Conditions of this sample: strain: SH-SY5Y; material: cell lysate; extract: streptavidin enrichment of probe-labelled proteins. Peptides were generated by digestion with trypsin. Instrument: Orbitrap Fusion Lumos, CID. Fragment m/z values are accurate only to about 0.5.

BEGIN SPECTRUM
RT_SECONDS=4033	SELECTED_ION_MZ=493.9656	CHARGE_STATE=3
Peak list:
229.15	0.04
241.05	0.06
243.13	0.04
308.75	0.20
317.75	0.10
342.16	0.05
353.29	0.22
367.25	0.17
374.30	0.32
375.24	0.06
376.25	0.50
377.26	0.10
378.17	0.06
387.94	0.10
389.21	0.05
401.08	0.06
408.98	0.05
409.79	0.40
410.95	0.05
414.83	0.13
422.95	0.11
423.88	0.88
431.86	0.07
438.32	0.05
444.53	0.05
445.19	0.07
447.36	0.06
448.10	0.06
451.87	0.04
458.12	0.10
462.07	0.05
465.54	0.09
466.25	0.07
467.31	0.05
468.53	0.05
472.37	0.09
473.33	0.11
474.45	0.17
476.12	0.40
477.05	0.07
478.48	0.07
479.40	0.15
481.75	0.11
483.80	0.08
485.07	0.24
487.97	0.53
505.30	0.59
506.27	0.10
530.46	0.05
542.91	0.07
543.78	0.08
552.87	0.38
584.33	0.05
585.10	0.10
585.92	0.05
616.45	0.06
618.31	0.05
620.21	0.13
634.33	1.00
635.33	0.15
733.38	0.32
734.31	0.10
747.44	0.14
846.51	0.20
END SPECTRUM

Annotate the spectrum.
* 376.25 = y1
* 634.33 = y3
* 317.75 = y3^2
* 747.44 = y4
* 374.30 = y4^2
* 620.21 = b3
* 733.38 = b4
* 367.25 = b4^2
* 846.51 = b5
* 423.88 = b5^2
* 552.87 = b7^2
* 414.83 = b5-H2O^2
* 543.78 = b7-H2O^2
* 479.40 = b6-H2O^2 or y6-H2O^2
* 505.30 = y2 or b2
* 377.26 = y1+i
* 635.33 = y3+i
* 734.31 = b4+i

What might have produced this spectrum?
FK[TMT6plex]DLIEEK[TMT6plex]
Estimated confidence: confident